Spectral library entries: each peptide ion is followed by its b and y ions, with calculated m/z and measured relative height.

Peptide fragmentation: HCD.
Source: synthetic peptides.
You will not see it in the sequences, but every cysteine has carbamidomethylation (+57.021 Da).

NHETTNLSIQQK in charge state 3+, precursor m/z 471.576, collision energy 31
-----
mass:138.089; int:3; label:y2++
mass:147.113; int:99; label:y1
mass:202.119; int:18; label:y3++
mass:252.109; int:29; label:b2
mass:258.661; int:5; label:y4++
mass:275.171; int:48; label:y2
mass:292.127; int:16; label:b5++
mass:381.152; int:27; label:b3
mass:403.230; int:38; label:y3
mass:405.691; int:4; label:b7++
mass:415.740; int:5; label:y7++
mass:482.199; int:24; label:b4
mass:516.314; int:51; label:y4
mass:583.247; int:9; label:b5
mass:603.346; int:100; label:y5
mass:697.290; int:64; label:b6
mass:716.430; int:13; label:y6
mass:810.374; int:15; label:b7
mass:830.473; int:11; label:y7
-----

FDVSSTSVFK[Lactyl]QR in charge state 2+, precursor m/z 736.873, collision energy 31
-----
mass:175.119; int:30; label:y1
mass:263.103; int:100; label:b2
mass:303.178; int:15; label:y2
mass:362.171; int:17; label:b3
mass:418.735; int:2; label:y6++
mass:449.203; int:13; label:b4
mass:469.259; int:2; label:y7++
mass:503.294; int:25; label:y3
mass:536.235; int:1; label:b5
mass:650.362; int:45; label:y4
mass:724.315; int:2; label:b7
mass:749.430; int:30; label:y5
mass:836.462; int:43; label:y6
mass:937.510; int:38; label:y7
mass:1024.542; int:68; label:y8
mass:1111.574; int:93; label:y9
mass:1210.643; int:17; label:y10
mass:1325.670; int:5; label:y11
-----

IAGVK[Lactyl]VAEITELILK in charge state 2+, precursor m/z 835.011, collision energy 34
-----
mass:147.113; int:29; label:y1
mass:185.128; int:38; label:b2
mass:242.150; int:71; label:b3
mass:260.197; int:23; label:y2
mass:341.218; int:21; label:b4
mass:486.365; int:11; label:y4
mass:716.455; int:12; label:y6
mass:1029.619; int:100; label:y9
mass:1128.688; int:60; label:y10
mass:1328.804; int:53; label:y11
-----

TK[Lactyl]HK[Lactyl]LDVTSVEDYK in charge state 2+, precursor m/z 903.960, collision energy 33
-----
mass:147.113; int:68; label:y1
mass:302.171; int:43; label:b2
mass:310.176; int:100; label:y2
mass:425.203; int:20; label:y3
mass:439.230; int:70; label:b3
mass:528.248; int:15; label:y9++
mass:554.246; int:28; label:y4
mass:627.340; int:7; label:b10++
mass:639.346; int:38; label:b4
mass:653.314; int:12; label:y5
mass:740.346; int:19; label:y6
mass:752.430; int:13; label:b5
mass:753.378; int:19; label:y12++
mass:841.394; int:14; label:y7
mass:867.457; int:26; label:b6
mass:940.462; int:12; label:y8
mass:966.525; int:15; label:b7
mass:1055.489; int:18; label:y9
mass:1168.573; int:41; label:y10
mass:1368.689; int:9; label:y11
mass:1505.748; int:14; label:y12
-----

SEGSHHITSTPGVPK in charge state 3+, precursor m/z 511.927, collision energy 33
-----
mass:147.113; int:18; label:y1
mass:217.082; int:21; label:b2
mass:244.166; int:100; label:y2
mass:249.158; int:14; label:y5++
mass:274.103; int:3; label:b3
mass:425.196; int:3; label:b8++
mass:497.308; int:21; label:y5
mass:587.322; int:4; label:y11++
mass:598.356; int:6; label:y6
mass:635.253; int:16; label:b6
mass:659.349; int:18; label:y13++
mass:685.388; int:6; label:y7
mass:748.337; int:6; label:b7
mass:786.436; int:11; label:y8
mass:899.520; int:5; label:y9
mass:1037.465; int:4; label:b10
mass:1191.539; int:3; label:b12
-----

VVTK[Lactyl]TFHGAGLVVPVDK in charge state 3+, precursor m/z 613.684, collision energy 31
-----
mass:147.113; int:41; label:y1
mass:199.144; int:50; label:b2
mass:229.634; int:3; label:y4++
mass:262.140; int:47; label:y2
mass:279.168; int:4; label:y5++
mass:361.208; int:8; label:y3
mass:458.261; int:100; label:y4
mass:500.308; int:5; label:b4
mass:535.785; int:2; label:b10++
mass:557.329; int:7; label:y5
mass:601.356; int:1; label:b5
mass:656.398; int:10; label:y6
mass:670.372; int:10; label:y13++
mass:769.482; int:3; label:y7
mass:770.430; int:15; label:y14++
mass:789.456; int:1; label:b15++
mass:820.954; int:29; label:y15++
mass:826.503; int:9; label:y8
mass:870.488; int:5; label:y16++
mass:897.540; int:6; label:y9
mass:954.562; int:22; label:y10
mass:1070.563; int:2; label:b10
mass:1091.621; int:6; label:y11
mass:1183.647; int:23; label:b11
mass:1238.689; int:3; label:y12
mass:1282.715; int:8; label:b12
mass:1339.737; int:2; label:y13
-----

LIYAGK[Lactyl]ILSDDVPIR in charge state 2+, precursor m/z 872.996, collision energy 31
-----
mass:175.119; int:33; label:y1
mass:227.175; int:56; label:b2
mass:288.203; int:2; label:y2
mass:385.256; int:68; label:y3
mass:390.239; int:11; label:b3
mass:461.276; int:15; label:b4
mass:484.324; int:41; label:y4
mass:518.297; int:7; label:b5
mass:599.351; int:21; label:y5
mass:718.413; int:18; label:b6
mass:759.912; int:9; label:y13++
mass:801.410; int:50; label:y7
mass:831.497; int:1; label:b7
mass:914.494; int:73; label:y8
mass:1027.578; int:100; label:y9
mass:1227.694; int:15; label:y10
mass:1284.716; int:59; label:y11
mass:1355.753; int:44; label:y12
mass:1518.816; int:23; label:y13
-----

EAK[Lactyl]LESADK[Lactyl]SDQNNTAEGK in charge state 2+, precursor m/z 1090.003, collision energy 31
-----
mass:204.134; int:49; label:y2
mass:333.177; int:51; label:y3
mass:401.203; int:100; label:b3
mass:404.214; int:28; label:y4
mass:505.262; int:37; label:y5
mass:514.287; int:22; label:b4
mass:619.305; int:8; label:y6
mass:643.330; int:5; label:b5
mass:730.362; int:2; label:b6
mass:733.348; int:26; label:y7
mass:861.406; int:11; label:y8
mass:916.426; int:5; label:b8
mass:976.433; int:5; label:y9
mass:989.964; int:18; label:y17++
mass:1063.465; int:8; label:y10
mass:1116.542; int:11; label:b9
mass:1263.581; int:15; label:y11
mass:1378.608; int:50; label:y12
mass:1449.645; int:28; label:y13
mass:1536.677; int:18; label:y14
mass:1665.720; int:16; label:y15
mass:1778.804; int:8; label:y16
-----

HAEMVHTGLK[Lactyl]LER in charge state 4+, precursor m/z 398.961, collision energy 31
-----
mass:105.055; int:1; label:b2++
mass:152.584; int:1; label:y2++
mass:175.119; int:40; label:y1
mass:209.103; int:21; label:b2
mass:209.126; int:5; label:y3++
mass:304.162; int:52; label:y2
mass:309.184; int:7; label:y4++
mass:338.146; int:1; label:b3
mass:353.160; int:13; label:b6++
mass:365.727; int:1; label:y5++
mass:403.684; int:21; label:b7++
mass:417.246; int:100; label:y3
mass:432.195; int:37; label:b8++
mass:469.186; int:6; label:b4
mass:488.737; int:35; label:b9++
mass:513.291; int:3; label:y8++
mass:562.825; int:1; label:y9++
mass:568.255; int:12; label:b5
mass:588.795; int:9; label:b10++
mass:617.362; int:6; label:y4
mass:628.345; int:1; label:y10++
mass:705.314; int:5; label:b6
mass:728.385; int:1; label:y12++
mass:730.446; int:1; label:y5
mass:806.361; int:1; label:b7
mass:863.383; int:1; label:b8
mass:888.515; int:1; label:y7
mass:976.467; int:1; label:b9
-----

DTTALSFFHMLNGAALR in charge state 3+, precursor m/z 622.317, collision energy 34
-----
mass:175.119; int:16; label:y1
mass:217.082; int:18; label:b2
mass:288.203; int:3; label:y2
mass:318.130; int:6; label:b3
mass:359.240; int:7; label:y3
mass:389.167; int:7; label:b4
mass:430.277; int:3; label:y4
mass:487.299; int:19; label:y5
mass:491.766; int:50; label:y9++
mass:502.251; int:2; label:b5
mass:565.300; int:18; label:y10++
mass:601.342; int:48; label:y6
mass:638.835; int:10; label:y11++
mass:682.351; int:44; label:y12++
mass:714.426; int:76; label:y7
mass:738.893; int:33; label:y13++
mass:774.411; int:22; label:y14++
mass:824.935; int:13; label:y15++
mass:845.466; int:100; label:y8
mass:982.525; int:71; label:y9
mass:1129.594; int:33; label:y10
mass:1276.662; int:9; label:y11
mass:1363.694; int:12; label:y12
-----

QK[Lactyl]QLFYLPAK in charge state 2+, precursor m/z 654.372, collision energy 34
-----
mass:147.113; int:32; label:y1
mass:218.150; int:16; label:y2
mass:315.203; int:100; label:y3
mass:329.182; int:15; label:b2
mass:428.287; int:18; label:y4
mass:457.241; int:5; label:b3
mass:570.325; int:2; label:b4
mass:591.350; int:10; label:y5
mass:738.419; int:14; label:y6
mass:851.503; int:11; label:y7
mass:979.561; int:10; label:y8
mass:1179.677; int:2; label:y9
-----

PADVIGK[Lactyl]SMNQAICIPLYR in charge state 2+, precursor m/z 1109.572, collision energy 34
-----
mass:175.119; int:53; label:y1
mass:284.124; int:100; label:b3
mass:383.193; int:88; label:b4
mass:496.277; int:13; label:b5
mass:543.268; int:41; label:b10++
mass:548.319; int:86; label:y4
mass:661.403; int:13; label:y5
mass:1722.867; int:24; label:y14
-----

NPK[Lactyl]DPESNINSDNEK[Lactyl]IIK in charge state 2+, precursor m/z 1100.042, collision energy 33
-----
mass:147.113; int:44; label:y1
mass:260.197; int:28; label:y2
mass:412.219; int:47; label:b3
mass:527.246; int:78; label:b4
mass:816.483; int:25; label:y6
mass:836.923; int:25; label:y14++
mass:1018.542; int:36; label:y8
mass:1132.584; int:55; label:y9
mass:1245.668; int:29; label:y10
mass:1446.743; int:43; label:y12
mass:1672.839; int:100; label:y14
mass:1787.866; int:25; label:y15
-----

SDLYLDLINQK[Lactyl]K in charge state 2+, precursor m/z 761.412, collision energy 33
-----
mass:147.113; int:16; label:y1
mass:203.066; int:30; label:b2
mass:316.150; int:100; label:b3
mass:347.229; int:43; label:y2
mass:475.287; int:12; label:y3
mass:479.214; int:19; label:b4
mass:589.330; int:75; label:y4
mass:592.298; int:6; label:b5
mass:702.414; int:40; label:y5
mass:707.325; int:8; label:b6
mass:815.499; int:31; label:y6
mass:820.409; int:3; label:b7
mass:930.525; int:79; label:y7
mass:1043.609; int:54; label:y8
mass:1206.673; int:27; label:y9
-----